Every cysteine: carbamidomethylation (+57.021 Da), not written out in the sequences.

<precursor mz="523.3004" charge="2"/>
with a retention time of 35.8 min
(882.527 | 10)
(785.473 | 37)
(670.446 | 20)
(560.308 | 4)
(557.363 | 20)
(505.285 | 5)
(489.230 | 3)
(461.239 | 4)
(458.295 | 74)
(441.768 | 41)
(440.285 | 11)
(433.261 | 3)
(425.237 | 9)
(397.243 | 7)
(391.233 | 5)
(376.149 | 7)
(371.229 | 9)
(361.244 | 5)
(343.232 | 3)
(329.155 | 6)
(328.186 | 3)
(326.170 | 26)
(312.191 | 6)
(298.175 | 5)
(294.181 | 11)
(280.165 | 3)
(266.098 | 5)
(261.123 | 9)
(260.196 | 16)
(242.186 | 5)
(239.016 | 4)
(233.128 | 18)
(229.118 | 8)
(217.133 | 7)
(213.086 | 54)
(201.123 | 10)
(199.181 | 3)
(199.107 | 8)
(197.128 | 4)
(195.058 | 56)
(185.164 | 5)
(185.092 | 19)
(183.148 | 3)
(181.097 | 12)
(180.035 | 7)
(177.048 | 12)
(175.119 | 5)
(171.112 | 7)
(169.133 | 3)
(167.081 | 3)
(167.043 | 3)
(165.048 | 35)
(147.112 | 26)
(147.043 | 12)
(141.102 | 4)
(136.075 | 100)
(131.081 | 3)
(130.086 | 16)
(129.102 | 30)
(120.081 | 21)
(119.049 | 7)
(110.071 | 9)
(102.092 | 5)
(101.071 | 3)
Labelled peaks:
* 147.112 = y1 +K
* 260.196 = y2 +L
* 361.244 = y3 +T
* 458.295 = y4 +P
* 557.363 = y5 +V
* 670.446 = y6 +I
* 785.473 = y7 +D
* 882.527 = y8 +P
* 441.768 = y8(2+)
* 261.123 = b2 +YP
* 376.149 = b3 +D
* 489.230 = b4 +I
* 129.102 = y1-18
* 130.086 = y1-17
* 242.186 = y2-18
* 343.232 = y3-18
* 440.285 = y4-18
* 233.128 = a2
* 461.239 = a4
* 169.133 = int VP-28
* 171.112 = int PT-28
* 181.097 = int PT-18
* 185.092 = int PD-28
* 197.128 = int VP
* 199.107 = int PT
* 201.123 = int DI-28
* 213.086 = int PD
* 229.118 = int DI
* 280.165 = int VPT-18
* 294.181 = int PTL-18
* 298.175 = int VPT
* 312.191 = int PTL
* 326.170 = int PDI
* 328.186 = int DIV
* 425.237 = int PDIV
* 136.075 = imm. Y
Rank 1: YPDIVPTLK - 99%
Calculated mass: 1044.5855 Da
Protein: Metalloendopeptidase (DASC09_060190, A0AAV5QUP5)
Measured neutral mass: 1044.586 Da

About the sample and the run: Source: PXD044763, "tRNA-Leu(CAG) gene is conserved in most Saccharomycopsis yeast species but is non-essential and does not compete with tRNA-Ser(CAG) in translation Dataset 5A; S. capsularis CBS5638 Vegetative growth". The specimen is from Saccharomycopsis capsularis. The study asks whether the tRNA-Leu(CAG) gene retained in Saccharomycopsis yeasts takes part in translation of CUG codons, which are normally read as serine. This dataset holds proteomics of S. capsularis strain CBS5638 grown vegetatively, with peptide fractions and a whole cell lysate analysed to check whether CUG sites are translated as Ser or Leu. Recorded for this sample: strain: CBS5638; material: cells; time: 3 days (vegetative growth); medium: YPD agar. Digestion protease: trypsin. Instrument = Q Exactive; fragmentation = HCD.